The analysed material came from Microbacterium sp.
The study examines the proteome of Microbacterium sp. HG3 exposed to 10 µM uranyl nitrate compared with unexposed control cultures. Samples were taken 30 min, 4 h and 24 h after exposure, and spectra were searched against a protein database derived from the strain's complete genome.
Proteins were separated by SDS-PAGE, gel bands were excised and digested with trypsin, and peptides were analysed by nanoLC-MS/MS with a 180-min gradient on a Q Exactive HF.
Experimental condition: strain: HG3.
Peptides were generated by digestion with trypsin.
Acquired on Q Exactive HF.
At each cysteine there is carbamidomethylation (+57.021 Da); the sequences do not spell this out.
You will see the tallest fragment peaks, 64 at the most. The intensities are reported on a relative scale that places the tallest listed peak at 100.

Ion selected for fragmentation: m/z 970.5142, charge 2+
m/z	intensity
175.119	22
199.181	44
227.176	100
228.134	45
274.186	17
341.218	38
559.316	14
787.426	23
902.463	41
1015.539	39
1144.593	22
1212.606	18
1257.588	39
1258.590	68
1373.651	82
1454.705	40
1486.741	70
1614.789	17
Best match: ILVQLNDELDVEGVEVR, 0.90
Chemical formula: C84H142N22O30
Theoretical neutral mass: 1939.0262 Da
Mass error: -6.4 ppm
Intensity explained: 78%
Neutral mass: 1939.014 Da
Residues whose order the peaks leave open: N6-D7, V11-E12, G13-E15
Ions assigned:
175.119	22	y1
199.181	44	a2
227.176	100	b2
228.134	45	internal VQ
274.186	17	y2
341.218	38	internal LVQ
559.316	14	y5
787.426	23	y7
902.463	41	y8
1015.539	39	y9
1144.593	22	y10
1212.606	18	unknown
1257.588	39	unknown
1258.590	68	unknown
1373.651	82	y12
1454.705	40	unknown
1486.741	70	y13
1614.789	17	y14